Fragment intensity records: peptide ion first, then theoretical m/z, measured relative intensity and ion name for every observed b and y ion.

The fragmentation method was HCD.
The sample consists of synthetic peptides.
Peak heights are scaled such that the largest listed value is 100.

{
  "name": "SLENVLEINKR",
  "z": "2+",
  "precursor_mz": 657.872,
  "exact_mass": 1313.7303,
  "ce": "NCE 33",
  "mz": [1114.621,985.579,871.536,785.404,772.468,659.383,656.361,614.356,557.814,543.277,530.341,493.293,444.209,436.272,417.257,386.737,330.166,303.214,201.123,175.119],
  "int": [25,31,22,1,100,46,2,5,24,16,25,11,18,3,13,3,14,5,47,17],
  "ion": ["y9","y8","y7","b7","y6","y5","b6","y10^2","y9^2","b5","y4","y8^2","b4","y7^2","y3","y6^2","b3","y2","b2","y1"]
}

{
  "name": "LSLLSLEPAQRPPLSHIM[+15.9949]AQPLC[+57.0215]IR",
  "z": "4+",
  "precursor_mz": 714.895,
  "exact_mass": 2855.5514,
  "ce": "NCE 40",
  "mz": [1215.641,1117.586,1115.583,1051.062,1004.502,857.466,848.458,824.937,810.763,786.429,781.752,744.058,701.043,671.342,658.370,627.826,561.318,559.296,550.294,448.234,427.292,314.207,288.203,201.123,175.119],
  "int": [3,3,6,25,16,30,6,7,5,11,2,4,19,4,48,4,3,3,2,6,2,23,6,100,31],
  "ion": ["y21^2","y9","y19^2","y18^2","y8","y7","y22^3","y14^2","y21^3","y6","y20^3","y19^3","y18^3","y11^2","y5","y10^2","y4","y9^2","y14^3","y3","b4","b3","y2","b2","y1"]
}

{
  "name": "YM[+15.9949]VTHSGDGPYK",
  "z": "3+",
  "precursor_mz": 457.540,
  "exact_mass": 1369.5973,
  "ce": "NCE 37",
  "mz": [964.383,961.437,860.390,723.331,636.299,604.274,579.277,531.221,530.757,482.695,481.222,464.250,430.698,410.174,407.229,311.106,310.176,147.113],
  "int": [11,25,25,99,46,4,12,4,5,4,22,100,47,5,20,24,25,65],
  "ion": ["b9","y9","y8","y7","y6","y11^2","y5","b10^2","y10^2","b9^2","y9^2","y4","y8^2","b3","y3","b2","y2","y1"]
}

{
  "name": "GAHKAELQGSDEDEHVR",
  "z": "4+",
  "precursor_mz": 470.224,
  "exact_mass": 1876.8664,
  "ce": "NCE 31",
  "mz": [1043.439,899.385,784.358,707.383,669.800,655.316,594.299,586.252,583.943,547.765,540.289,522.223,493.712,450.196,411.246,392.683,354.195,328.162,274.187,270.648,266.125,233.132,206.127,175.119,129.066],
  "int": [10,15,10,15,13,40,45,22,16,12,31,100,35,28,45,12,30,19,39,20,16,7,13,37,12],
  "ion": ["y9","y7","y6","b7","b13^2","y5","b6","y10^2","y15^3","b11^2","y4","y9^2","y8^2","y7^2","y3","y6^2","b7^2","y5^2","y2","y4^2","b3","b5^2","y3^2","y1","b2"]
}

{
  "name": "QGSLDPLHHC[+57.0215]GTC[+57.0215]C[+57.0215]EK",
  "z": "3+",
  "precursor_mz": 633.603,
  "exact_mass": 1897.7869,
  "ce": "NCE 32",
  "mz": [1051.375,914.316,885.871,857.361,757.303,754.286,699.789,651.263,601.772,594.721,526.191,457.662,436.186,186.087,147.113],
  "int": [25,26,5,8,26,11,100,5,14,38,18,4,5,4,17],
  "ion": ["y8","y7","y15^2","y14^2","y12^2","y6","y11^2","y10^2","b11^2","y9^2","y8^2","y7^2","y3","b2","y1"]
}

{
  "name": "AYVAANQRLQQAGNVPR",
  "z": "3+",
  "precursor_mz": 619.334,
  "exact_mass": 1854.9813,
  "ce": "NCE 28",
  "mz": [1115.596,987.537,982.543,892.979,874.453,869.459,811.448,761.914,741.400,726.395,690.876,633.855,622.331,613.342,590.293,569.826,558.301,542.305,485.283,476.250,437.730,435.233,405.213,371.240,334.176,272.172,243.145,235.108,175.119],
  "int": [1,1,1,1,1,1,56,100,5,49,22,6,1,5,1,4,1,5,1,1,1,1,4,1,13,2,1,31,1],
  "ion": ["b10","b9","y9","y16^2","b8","y8","y15^2","y14^2","y7","y13^2","y12^2","y11^2","b11^2","y6","b6","y10^2","b10^2","y5","y4","b5","b8^2","y8^2","b4","y3","b3","y2","y4^2","b2","y1"]
}

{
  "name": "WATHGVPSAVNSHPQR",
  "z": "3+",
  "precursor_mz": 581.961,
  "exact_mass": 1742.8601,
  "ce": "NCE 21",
  "mz": [779.398,743.879,738.364,693.355,672.826,652.320,624.826,624.321,604.296,560.780,546.781,503.759,454.738,454.225,400.230,369.686,359.171,258.124,175.119],
  "int": [29,92,56,64,83,19,100,31,16,18,85,22,13,14,82,28,29,19,16],
  "ion": ["y15^2","y14^2","y6","y13^2","b13^2","b6","y12^2","y5","b12^2","b11^2","y10^2","b10^2","y8^2","b9^2","y3","y6^2","b3","b2","y1"]
}

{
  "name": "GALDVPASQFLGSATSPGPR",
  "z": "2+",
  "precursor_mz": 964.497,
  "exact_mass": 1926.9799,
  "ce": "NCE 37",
  "mz": [1472.749,1375.696,1304.659,1217.627,1089.569,942.500,829.416,772.395,685.363,614.326,513.278,456.245,426.246,357.177,329.193,272.172,242.150,175.119,129.066],
  "int": [77,17,35,26,47,61,100,24,20,17,22,16,42,37,4,7,16,13,7],
  "ion": ["y15","y14","y13","y12","y11","y10","y9","y8","y7","y6","y5","b5","y4","b4","y3","y2","b3","y1","b2"]
}

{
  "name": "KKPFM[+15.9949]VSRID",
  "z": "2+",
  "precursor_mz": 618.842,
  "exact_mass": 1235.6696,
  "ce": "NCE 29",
  "mz": [980.487,883.434,736.366,648.354,589.330,554.795,501.318,490.747,490.262,442.221,403.230,257.197,247.129,134.045],
  "int": [100,9,12,1,8,50,1,95,6,3,2,49,14,13],
  "ion": ["y8","y7","y6","b5","y5","y9^2","b4","y8^2","y4","y7^2","y3","b2","y2","y1"]
}

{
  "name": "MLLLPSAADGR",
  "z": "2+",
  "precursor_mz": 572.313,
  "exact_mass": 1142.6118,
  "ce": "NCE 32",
  "mz": [1012.579,899.495,786.410,673.326,576.274,568.353,489.242,471.300,418.204,393.709,358.216,347.167,337.167,245.132,232.140,175.119],
  "int": [1,13,14,100,5,1,2,2,1,2,44,1,14,58,16,1],
  "ion": ["y10","y9","y8","y7","y6","b5","y5","b4","y4","y8^2","b3","y3","y7^2","b2","y2","y1"]
}

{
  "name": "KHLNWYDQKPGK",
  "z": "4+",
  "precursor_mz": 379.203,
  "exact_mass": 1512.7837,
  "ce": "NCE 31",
  "mz": [957.458,835.431,679.367,672.367,557.341,511.259,493.288,479.233,429.282,418.219,379.189,340.187,336.687,301.187,279.174,279.148,266.161,247.148,215.145,204.134,151.097,147.113,133.584,127.087],
  "int": [2,5,7,14,7,3,4,4,14,9,4,2,6,100,5,6,10,2,1,42,6,24,1,2],
  "ion": ["b7","y7","b5","y6","y5","y8^2","b4","b7^2","y4","y7^2","y9^3","b5^2","y6^2","y3","y5^2","y7^3","b2","b4^2","y4^2","y2","y3^2","y1","b2^2","b3^3"]
}

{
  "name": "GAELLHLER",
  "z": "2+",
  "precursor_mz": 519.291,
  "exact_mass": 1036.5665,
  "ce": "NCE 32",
  "mz": [909.515,863.462,780.473,734.420,667.389,621.336,554.305,490.780,484.277,455.261,417.246,390.740,371.193,334.198,304.162,277.656,258.108,175.119,129.066],
  "int": [13,2,27,3,69,6,100,10,4,18,30,20,24,15,11,22,59,16,32],
  "ion": ["y7","b8","y6","b7","y5","b6","y4","y8^2","b5","y7^2","y3","y6^2","b4","y5^2","y2","y4^2","b3","y1","b2"]
}

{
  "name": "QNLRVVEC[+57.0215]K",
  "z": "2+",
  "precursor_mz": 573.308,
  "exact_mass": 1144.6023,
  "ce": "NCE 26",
  "mz": [999.504,839.473,790.424,710.431,634.323,611.362,535.254,512.294,509.279,500.256,436.186,420.240,307.143,243.109,147.113],
  "int": [29,98,5,24,2,6,6,3,3,8,14,2,100,6,21],
  "ion": ["b8","b7","y6","b6","y5","b5","y4","b4","y8^2","b8^2","y3","b7^2","y2","b2","y1"]
}

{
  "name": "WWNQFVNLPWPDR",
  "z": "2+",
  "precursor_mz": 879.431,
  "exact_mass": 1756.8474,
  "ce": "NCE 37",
  "mz": [1571.775,1385.696,1271.653,1143.595,996.526,897.458,783.415,670.331,573.278,487.209,387.199,373.166,175.119],
  "int": [11,58,21,46,47,58,18,100,12,9,57,24,59],
  "ion": ["y12","y11","y10","y9","y8","y7","y6","y5","y4","b3","y3","b2","y1"]
}